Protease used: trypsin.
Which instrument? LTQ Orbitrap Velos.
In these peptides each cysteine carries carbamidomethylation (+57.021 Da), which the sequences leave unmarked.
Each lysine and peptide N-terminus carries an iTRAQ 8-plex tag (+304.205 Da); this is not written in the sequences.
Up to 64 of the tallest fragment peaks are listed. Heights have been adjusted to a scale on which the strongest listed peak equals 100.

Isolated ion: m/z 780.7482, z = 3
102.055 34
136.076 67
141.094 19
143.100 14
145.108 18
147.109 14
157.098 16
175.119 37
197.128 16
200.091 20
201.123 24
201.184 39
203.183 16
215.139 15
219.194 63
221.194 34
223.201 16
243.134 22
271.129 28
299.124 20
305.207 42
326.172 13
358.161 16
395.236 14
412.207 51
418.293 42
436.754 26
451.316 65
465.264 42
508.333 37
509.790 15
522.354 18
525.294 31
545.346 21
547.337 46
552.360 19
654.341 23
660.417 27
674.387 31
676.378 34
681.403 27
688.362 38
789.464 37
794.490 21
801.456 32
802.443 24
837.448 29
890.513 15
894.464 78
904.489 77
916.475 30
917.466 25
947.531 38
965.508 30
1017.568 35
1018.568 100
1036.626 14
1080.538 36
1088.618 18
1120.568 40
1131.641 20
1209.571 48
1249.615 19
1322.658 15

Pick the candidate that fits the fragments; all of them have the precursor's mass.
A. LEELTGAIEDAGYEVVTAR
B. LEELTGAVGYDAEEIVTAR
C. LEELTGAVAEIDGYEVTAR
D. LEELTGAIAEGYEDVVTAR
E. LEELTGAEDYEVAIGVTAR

A
Matches (b and y ions) = 17 for A, 9 for B, 9 for C, 12 for D and 9 for E.

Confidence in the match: very high
Explained peaks:
| m/z | ion |
|---|---|
| 1018.57 | b7 |
| 894.46 | y8 |
| 136.08 | Y immonium |
| 1209.57 | y11 |
| 547.34 | b2 |
| 418.29 | b1 |
| 947.53 | b6 |
| 175.12 | y1 |
| 789.46 | b4 |
| 1080.54 | y10 |
| 102.06 | E immonium |
| 676.38 | b3 |
| 674.39 | y6 |
| 965.51 | y9 |
| 837.45 | y7 |
| 545.35 | y5 |
| 1131.64 | b8 |
| 358.16 | int(IED) |
| 1322.66 | y12 |
| 890.51 | b5 |